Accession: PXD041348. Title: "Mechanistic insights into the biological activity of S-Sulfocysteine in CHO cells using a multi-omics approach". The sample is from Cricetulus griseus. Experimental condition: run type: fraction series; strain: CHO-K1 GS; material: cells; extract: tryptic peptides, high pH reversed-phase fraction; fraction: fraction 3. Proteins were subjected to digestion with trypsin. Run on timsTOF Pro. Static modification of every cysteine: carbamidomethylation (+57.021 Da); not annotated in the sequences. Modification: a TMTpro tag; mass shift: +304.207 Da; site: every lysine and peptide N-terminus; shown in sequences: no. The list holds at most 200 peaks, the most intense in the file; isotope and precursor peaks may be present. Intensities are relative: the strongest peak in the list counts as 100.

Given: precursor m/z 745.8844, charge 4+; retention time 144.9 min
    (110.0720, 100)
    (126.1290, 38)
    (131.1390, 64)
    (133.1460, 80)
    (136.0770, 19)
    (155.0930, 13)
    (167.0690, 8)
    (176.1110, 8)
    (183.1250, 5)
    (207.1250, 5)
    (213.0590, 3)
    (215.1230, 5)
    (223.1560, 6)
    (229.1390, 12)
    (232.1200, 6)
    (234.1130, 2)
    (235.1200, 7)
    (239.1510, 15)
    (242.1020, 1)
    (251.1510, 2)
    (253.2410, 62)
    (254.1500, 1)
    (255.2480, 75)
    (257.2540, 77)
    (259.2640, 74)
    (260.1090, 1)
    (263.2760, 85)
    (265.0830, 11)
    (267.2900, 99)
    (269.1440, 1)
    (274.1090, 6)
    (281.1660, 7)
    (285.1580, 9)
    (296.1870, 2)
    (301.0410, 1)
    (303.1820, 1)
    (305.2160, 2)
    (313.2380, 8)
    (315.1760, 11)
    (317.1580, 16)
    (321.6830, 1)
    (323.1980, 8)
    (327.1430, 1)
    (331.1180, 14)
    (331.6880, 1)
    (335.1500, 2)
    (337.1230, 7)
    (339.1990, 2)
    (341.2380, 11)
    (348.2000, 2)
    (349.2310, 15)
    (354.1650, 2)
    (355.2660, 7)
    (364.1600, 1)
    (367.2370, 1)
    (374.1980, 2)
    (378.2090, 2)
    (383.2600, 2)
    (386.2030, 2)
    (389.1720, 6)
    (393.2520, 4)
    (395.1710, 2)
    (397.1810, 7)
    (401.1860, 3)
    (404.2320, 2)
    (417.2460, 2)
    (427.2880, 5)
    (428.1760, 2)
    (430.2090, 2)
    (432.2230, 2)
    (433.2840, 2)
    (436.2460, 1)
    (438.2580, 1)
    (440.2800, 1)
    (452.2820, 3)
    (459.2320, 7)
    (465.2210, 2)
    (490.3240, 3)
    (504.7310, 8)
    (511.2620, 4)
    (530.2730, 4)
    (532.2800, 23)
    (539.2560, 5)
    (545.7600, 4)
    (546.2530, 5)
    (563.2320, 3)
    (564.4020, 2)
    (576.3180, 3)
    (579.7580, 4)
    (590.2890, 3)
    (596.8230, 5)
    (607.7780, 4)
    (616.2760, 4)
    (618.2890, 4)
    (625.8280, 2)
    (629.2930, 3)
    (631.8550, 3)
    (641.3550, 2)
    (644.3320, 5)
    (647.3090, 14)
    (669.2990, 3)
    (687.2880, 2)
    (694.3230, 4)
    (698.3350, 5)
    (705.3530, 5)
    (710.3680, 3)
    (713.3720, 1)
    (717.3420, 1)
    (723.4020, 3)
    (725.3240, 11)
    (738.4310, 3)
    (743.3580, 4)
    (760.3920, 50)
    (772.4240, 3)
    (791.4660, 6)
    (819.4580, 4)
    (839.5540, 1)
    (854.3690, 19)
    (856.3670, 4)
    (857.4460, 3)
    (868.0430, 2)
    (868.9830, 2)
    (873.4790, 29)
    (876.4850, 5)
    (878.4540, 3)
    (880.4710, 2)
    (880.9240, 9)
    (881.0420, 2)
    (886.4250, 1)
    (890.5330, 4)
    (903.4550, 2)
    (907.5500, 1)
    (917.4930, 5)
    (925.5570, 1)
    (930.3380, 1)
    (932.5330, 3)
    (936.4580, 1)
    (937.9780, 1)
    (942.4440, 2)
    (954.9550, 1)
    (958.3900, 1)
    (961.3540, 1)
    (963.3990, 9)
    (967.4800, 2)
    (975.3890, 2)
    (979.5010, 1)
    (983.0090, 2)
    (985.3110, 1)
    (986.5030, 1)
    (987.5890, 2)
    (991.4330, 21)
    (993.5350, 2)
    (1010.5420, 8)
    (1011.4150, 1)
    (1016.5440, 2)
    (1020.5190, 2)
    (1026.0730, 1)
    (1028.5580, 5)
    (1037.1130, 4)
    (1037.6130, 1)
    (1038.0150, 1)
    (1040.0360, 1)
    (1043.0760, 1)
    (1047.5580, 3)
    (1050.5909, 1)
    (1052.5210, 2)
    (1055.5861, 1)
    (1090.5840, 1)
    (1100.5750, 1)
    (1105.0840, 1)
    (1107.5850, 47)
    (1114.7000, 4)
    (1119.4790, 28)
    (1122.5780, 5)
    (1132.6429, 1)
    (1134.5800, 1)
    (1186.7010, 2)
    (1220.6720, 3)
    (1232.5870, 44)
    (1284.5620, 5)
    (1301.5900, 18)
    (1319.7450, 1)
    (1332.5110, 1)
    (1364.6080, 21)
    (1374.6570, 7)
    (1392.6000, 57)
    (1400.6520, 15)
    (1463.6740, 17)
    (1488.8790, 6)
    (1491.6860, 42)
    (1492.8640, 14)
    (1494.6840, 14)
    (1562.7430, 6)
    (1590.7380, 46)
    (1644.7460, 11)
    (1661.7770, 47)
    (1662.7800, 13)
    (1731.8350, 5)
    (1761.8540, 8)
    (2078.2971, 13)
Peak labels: 303.1820 -> y3 +AGR, 532.2800 -> y6 +TGA, 647.3090 -> y7 +D, 760.3920 -> y8 +L, 873.4790 -> y9 +I, 1010.5420 -> y10 +H, 1107.5850 -> y11 +P, 1220.6720 -> y12 +L, 1319.7450 -> y13 +V, 436.2460 -> b1 +M, 725.3240 -> b3 +CE, 854.3690 -> b4 +E, 991.4330 -> b5 +H, 1119.4790 -> b6 +Q, 1232.5870 -> b7 +L, 1392.6000 -> b8 +C, 1491.6860 -> b9 +V, 1590.7380 -> b10 +V, 1661.7770 -> b11 +A, 880.9240 -> b12++ +V, 629.2930 -> y7-H2O, 743.3580 -> y8-NH3, 607.7780 -> b7-H2O++, 1644.7460 -> b11-NH3, 1364.6080 -> a8, 1463.6740 -> a9, 1562.7430 -> a10, 348.2000 -> LPH internal, 430.2090 -> CVVA internal, 110.0720 -> immonium H, 305.2160 -> whole tag, 126.1290 -> reporter ion, 131.1390 -> reporter ion, 133.1460 -> reporter ion, 1662.7800 -> b11 isotope
Proposed sequence: MCEEHQLCVVAVLPHILDTGAAGR
Probability correct: 0.99
Modified residues: only the fixed ones | Theoretical neutral mass: 2979.5053 Da | Precursor error: +1.1 ppm | Bond coverage: 18 of 23 | Precursor neutral mass: 2979.508 Da | Residues whose order the peaks leave open: C2-E3, T19-A21, A22-R24